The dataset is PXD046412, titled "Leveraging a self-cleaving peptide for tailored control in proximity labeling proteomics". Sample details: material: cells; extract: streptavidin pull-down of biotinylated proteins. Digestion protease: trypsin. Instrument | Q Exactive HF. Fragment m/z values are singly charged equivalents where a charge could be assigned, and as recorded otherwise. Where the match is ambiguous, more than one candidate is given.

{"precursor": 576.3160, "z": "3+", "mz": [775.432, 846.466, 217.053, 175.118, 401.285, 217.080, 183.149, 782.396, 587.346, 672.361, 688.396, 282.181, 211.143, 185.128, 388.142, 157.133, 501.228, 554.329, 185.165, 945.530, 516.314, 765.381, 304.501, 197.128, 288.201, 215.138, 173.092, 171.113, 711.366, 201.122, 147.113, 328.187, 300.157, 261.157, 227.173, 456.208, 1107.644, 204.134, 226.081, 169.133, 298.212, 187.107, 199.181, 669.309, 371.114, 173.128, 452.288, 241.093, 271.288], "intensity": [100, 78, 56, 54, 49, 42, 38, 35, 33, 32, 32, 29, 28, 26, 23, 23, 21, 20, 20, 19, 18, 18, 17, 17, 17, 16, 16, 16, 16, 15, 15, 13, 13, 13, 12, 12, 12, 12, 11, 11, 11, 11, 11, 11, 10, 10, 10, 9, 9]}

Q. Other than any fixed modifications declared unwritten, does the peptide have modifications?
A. No, nothing to report.

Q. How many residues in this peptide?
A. Length: 17 residues.

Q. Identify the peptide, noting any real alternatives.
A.
  SGNELPLAVASTADLIR 99%

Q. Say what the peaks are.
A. y7 775.432; y8 846.466; y1 175.118; y3 401.285; internal LP-CO 183.149; b8 782.396; y5 587.346; y6 688.396; internal PLA 282.181; internal LP 211.143; internal LA 185.128; b4 388.142; internal LA-CO 157.133; b5 501.228; y9 945.530; y4 516.314; b8-NH3 765.381; y2 288.201; internal TA 173.092; internal AV 171.113; b7 711.366; internal LI 227.173; internal LI-CO 199.181; b4-NH3 371.114; internal PLAVA 452.288; b3-H2O 241.093